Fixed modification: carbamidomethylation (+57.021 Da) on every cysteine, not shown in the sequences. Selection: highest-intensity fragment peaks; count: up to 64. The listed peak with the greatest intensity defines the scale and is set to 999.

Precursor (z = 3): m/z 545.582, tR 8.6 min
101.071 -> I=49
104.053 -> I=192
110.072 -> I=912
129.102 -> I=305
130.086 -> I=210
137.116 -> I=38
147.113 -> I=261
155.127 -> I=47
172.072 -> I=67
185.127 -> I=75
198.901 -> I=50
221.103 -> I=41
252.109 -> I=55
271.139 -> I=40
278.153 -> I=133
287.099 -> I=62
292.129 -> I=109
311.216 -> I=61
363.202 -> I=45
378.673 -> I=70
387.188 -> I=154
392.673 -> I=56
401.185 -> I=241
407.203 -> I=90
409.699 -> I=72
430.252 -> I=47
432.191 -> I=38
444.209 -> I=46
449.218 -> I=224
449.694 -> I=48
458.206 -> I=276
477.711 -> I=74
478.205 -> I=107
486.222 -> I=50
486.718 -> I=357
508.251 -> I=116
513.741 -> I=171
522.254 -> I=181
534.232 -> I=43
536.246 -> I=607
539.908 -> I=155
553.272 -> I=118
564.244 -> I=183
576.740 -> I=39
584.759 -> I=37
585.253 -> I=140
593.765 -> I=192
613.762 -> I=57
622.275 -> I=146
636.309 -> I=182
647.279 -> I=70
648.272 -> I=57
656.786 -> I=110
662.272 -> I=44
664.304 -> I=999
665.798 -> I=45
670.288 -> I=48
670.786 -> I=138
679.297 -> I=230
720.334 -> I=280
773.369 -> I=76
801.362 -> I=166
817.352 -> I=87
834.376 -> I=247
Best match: RSYEQHNGVDGNMK
Conf.: 99%
Mods: none | Share of listed intensity explained: 83% | Backbone bonds with an ion: 11 of 13 | Protein: Metastasis-associated protein MTA1 (MTA1, Q13330) | Position in protein: 583-596 | Protein's organism: Homo sapiens | Neutral mass: 1633.724 Da | Residues whose order the peaks leave open: R1-Y3
Marked peaks: 101.071 -> Imm-Q | 104.053 -> Imm-M | 110.072 -> Imm-H | 129.102 -> y1-H2O | 130.086 -> y1-NH3 | 147.113 -> y1 | 172.072 -> NG internal | 252.109 -> HN internal | 271.139 -> NGV internal | 278.153 -> y2 | 287.099 -> DGN internal | 392.673 -> b6-NH3++ | 401.185 -> b6++ | 407.203 -> b3 | 432.191 -> y4-NH3 | 449.218 -> y4 | 449.694 -> b7-NH3++ | 458.206 -> b7++ | 477.711 -> b8-H2O++ | 478.205 -> b8-NH3++ | 486.222 -> y9++ | 486.718 -> b8++ | 508.251 -> a4 | 536.246 -> b4 | 539.908 -> prec-NH3+++ | 564.244 -> y5 | 584.759 -> b10-H2O++ | 585.253 -> b10-NH3++ | 593.765 -> b10++ | 613.762 -> b11-NH3++ | 622.275 -> b11++ | 636.309 -> a5 | 647.279 -> b5-NH3 | 664.304 -> b5 | 670.288 -> b12-H2O++ | 670.786 -> b12-NH3++ | 679.297 -> b12++ | 720.334 -> y7 | 773.369 -> a6 | 801.362 -> b6 | 817.352 -> y8-NH3 | 834.376 -> y8

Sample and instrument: The specimen is from Homo sapiens. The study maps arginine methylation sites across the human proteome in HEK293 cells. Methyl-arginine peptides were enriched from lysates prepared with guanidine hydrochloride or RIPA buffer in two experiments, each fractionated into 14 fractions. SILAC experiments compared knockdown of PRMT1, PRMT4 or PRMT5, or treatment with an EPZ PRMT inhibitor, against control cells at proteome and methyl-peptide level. enzyme=trypsin. Fragmentation was done with HCD.